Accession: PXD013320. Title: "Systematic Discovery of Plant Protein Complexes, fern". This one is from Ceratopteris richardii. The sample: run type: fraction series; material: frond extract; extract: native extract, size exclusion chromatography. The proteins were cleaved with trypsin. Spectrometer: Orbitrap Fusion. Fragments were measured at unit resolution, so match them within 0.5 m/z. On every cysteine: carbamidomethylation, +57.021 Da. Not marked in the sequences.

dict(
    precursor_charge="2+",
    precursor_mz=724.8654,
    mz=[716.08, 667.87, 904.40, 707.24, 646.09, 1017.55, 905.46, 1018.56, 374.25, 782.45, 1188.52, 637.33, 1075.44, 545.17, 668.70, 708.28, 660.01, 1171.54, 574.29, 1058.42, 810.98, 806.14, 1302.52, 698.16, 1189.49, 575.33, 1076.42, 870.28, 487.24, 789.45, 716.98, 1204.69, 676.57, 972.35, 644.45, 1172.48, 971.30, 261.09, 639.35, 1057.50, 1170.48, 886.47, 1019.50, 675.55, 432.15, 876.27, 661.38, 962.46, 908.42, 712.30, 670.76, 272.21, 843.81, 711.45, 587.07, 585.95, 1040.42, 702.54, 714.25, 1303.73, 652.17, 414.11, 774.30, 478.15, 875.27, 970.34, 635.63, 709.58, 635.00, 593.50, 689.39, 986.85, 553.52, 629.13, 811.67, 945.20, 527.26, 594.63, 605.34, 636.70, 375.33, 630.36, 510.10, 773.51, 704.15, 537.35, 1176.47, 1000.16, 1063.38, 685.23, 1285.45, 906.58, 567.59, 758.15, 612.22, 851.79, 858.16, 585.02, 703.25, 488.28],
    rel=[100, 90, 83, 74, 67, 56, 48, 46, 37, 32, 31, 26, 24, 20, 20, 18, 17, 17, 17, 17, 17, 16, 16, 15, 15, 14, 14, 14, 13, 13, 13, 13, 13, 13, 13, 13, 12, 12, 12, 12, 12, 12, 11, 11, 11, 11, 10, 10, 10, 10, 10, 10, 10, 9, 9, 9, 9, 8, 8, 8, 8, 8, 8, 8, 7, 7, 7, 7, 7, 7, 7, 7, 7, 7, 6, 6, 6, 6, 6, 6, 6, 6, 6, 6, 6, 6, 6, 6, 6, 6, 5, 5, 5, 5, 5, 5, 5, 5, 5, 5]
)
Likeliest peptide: ASSGELN(deam)NTSIINK
Confidence: 0.98
Modified residues: deamidation on N7 | Chemical formula: C59H101N17O25 | Bonds covered: 11 of 13 | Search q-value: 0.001 | Protein: oligopeptidase A (KP509_12G069900, A0A8T2TK49) | Taxon: Ceratopteris richardii | Precursor neutral mass: 1447.716 Da
Fragment ions:
m/z 716.08: prec-H2O++
m/z 904.40: y8+
m/z 646.09: y12++
m/z 1017.55: y9+
m/z 905.46: y8+ 13C
m/z 1018.56: y9+ 13C
m/z 374.25: y3+
m/z 1188.52: b12+
m/z 1075.44: b11+
m/z 545.17: b6+
m/z 1171.54: b12-NH3+
m/z 574.29: y5+
m/z 1058.42: b11-NH3+
m/z 1302.52: b13+
m/z 1189.49: b12+ 13C
m/z 1076.42: b11+ 13C
m/z 487.24: y4+
m/z 789.45: y7+
m/z 1172.48: b12-NH3+ 13C
m/z 261.09: y2+
m/z 1057.50: b11-H2O+
m/z 1170.48: b12-H2O+
m/z 432.15: b5+
m/z 962.46: b10+
m/z 414.11: b5-H2O+
m/z 774.30: b8+
m/z 875.27: b9+
m/z 689.39: y13++
m/z 527.26: b6-H2O+
m/z 375.33: y3+ 13C
m/z 1285.45: b13-NH3+
m/z 488.28: y4+ 13C